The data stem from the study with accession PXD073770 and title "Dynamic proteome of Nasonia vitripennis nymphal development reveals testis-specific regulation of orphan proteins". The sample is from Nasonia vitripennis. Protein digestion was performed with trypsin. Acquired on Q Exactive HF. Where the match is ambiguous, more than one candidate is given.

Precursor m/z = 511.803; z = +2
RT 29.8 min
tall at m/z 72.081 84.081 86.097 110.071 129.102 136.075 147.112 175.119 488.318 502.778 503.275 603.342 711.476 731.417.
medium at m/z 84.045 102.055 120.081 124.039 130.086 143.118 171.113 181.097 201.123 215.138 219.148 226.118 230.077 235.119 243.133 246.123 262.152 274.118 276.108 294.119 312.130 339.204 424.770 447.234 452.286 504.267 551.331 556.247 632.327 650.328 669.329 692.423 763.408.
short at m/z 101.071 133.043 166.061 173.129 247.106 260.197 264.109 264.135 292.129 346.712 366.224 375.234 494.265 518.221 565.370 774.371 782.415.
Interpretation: SSHPAGLLLK
Est. probability: 99%
Modifications: none | Elemental formula: C46H79N13O13 | Matched intensity: 40% | Bonds covered: 5 of 9 | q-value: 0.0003
Matched peaks: 84.081 imm. K-NH3 | 86.097 imm. L/I | 110.071 imm. H | 129.102 y1-H2O | 130.086 y1-NH3 | 147.112 y1 | 226.118 int PAG | 260.197 y2 | 294.119 b3-H2O | 312.130 b3 | 339.204 int PAGL | 424.770 y8²⁺ | 452.286 int PAGLL | 565.370 int PAGLLL | 650.328 b7 | 711.476 y7 | 763.408 b8